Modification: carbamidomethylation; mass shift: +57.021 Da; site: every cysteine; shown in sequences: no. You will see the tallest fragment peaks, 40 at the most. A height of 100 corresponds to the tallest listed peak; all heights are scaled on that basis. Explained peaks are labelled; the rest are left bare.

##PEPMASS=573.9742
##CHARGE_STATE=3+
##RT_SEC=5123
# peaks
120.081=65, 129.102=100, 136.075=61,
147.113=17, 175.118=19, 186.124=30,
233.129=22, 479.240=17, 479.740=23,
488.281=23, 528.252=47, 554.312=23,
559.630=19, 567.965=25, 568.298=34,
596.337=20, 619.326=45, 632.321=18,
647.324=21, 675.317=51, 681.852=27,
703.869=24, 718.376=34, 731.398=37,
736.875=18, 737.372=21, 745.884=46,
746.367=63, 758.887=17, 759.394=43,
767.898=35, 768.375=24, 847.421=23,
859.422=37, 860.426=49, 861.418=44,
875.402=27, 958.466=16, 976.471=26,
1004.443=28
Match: no peptide assigned

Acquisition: Sample from Bacillus atrophaeus ATCC 9372. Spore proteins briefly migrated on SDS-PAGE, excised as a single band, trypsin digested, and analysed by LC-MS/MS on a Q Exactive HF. Experimental condition: strain: ATCC 9372; material: spores; extract: SDS-PAGE single band, trypsin digest. Enzyme: trypsin. For these measurements the instrument was Q Exactive HF.